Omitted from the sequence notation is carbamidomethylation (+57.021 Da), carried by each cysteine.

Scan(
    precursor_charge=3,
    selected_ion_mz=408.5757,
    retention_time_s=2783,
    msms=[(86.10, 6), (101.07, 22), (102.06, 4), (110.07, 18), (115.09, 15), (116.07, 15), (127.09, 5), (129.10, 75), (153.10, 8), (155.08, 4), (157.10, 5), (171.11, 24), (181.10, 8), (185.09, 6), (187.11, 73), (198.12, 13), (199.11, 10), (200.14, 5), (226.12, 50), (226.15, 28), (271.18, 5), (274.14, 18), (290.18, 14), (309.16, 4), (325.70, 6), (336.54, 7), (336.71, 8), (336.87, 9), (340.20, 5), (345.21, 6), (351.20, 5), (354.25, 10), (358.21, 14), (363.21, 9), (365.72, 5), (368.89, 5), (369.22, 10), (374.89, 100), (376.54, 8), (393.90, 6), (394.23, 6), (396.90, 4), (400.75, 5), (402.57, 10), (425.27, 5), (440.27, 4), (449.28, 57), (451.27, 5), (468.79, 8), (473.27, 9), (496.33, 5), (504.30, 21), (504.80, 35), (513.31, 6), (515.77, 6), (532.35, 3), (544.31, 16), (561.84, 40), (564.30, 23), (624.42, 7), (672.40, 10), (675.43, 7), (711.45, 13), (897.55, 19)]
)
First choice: TPQPKKAAKSPA, 99%
Precursor mass error: +1.5 ppm; Backbone bonds with an ion: 9 of 11; Source protein: Histone H1.3 (H1-3, P16402); Location: 180-191; Species: Homo sapiens; Measured neutral mass: 1222.705 Da; Residues the ladder does not order: A8-K9, P11-A12
Assignments:
Imm-Q	101.07
a2	171.11
b2-18	181.10
y2	187.11
b2	199.11
KAA internal	271.18
y3	274.14
b3-18	309.16
y7^2	336.71
PKK internal	354.25
AAKS internal	358.21
y11^3	374.89
y8^2	400.75
p-18^3	402.57
y9-18^2	440.27
y9^2	449.28
y5	473.27
PKKAA internal	496.33
y10-18^2	504.30
y10-17^2	504.80
y10^2	513.31
y6	544.31
y11^2	561.84
PKKAAK internal	624.42
y7	672.40
y9	897.55

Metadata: The sample was sourced from Homo sapiens. The sample: material: glioblastoma cell line cells. For these spectra the fragmentation method was HCD.